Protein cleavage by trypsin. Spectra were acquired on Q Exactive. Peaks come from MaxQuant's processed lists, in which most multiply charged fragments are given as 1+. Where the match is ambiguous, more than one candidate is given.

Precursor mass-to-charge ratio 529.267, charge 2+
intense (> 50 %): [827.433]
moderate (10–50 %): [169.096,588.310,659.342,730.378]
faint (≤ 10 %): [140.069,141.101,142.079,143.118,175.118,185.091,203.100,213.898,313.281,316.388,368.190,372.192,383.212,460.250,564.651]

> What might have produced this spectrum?
ETPAAQSPTR (prob. 0.99)

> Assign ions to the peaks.
ion	m/z
int. PA-CO	141.101
int. PA	169.096
y1	175.118
int. SP	185.091
a2	203.100
int. PAAQ	368.190
y4	460.250
y5	588.310
y6	659.342
y7	730.378
y8	827.433